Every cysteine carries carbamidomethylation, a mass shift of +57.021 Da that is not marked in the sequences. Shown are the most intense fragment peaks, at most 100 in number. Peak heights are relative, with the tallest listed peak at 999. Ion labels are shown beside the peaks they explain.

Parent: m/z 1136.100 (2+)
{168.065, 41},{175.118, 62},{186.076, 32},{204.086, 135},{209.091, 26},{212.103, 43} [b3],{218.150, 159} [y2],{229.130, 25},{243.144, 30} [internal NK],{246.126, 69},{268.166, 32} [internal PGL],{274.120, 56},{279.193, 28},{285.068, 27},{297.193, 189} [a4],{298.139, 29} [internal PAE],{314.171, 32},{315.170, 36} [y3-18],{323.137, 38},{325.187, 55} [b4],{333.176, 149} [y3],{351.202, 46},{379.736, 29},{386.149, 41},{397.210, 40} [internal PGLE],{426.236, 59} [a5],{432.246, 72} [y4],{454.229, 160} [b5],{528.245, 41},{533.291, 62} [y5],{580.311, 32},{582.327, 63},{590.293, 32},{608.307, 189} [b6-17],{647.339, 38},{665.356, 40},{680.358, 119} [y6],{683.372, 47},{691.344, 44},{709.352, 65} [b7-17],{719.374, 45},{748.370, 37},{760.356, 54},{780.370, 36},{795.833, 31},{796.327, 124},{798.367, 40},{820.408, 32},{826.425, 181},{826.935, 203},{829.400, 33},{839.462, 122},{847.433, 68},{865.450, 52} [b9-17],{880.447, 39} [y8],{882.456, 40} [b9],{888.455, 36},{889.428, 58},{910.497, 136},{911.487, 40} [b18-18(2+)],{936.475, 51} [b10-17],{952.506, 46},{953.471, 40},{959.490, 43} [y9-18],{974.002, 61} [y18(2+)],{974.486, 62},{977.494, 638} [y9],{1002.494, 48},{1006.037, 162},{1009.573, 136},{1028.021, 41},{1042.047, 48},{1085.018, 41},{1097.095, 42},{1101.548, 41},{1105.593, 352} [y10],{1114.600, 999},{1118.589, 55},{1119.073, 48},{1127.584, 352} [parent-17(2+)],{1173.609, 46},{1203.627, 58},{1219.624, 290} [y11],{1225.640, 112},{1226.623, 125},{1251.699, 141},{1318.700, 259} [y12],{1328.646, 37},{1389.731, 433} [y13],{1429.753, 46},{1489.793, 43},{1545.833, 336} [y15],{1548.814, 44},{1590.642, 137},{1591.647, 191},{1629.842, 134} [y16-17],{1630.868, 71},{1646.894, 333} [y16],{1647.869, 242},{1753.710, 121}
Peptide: GPGLEK(+43.01)TGVAVNKPAEFTVDAK (99%)
PTMs: carbamylation on K6 | Intensity explained: 47% | Cleavages seen: 16 of 21 | Source protein: Filamin-A (FLNA, P21333) | Location: 679-700 | Taxon: Homo sapiens | Neutral mass: 2270.185 Da

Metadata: The sample was prepared from Homo sapiens. The sample: material: saphenous vein tissue; clinical group: normal saphenous vein; extract: 4 M guanidine hydrochloride extract. Proteolysis was carried out with trypsin. The fragmentation method was HCD.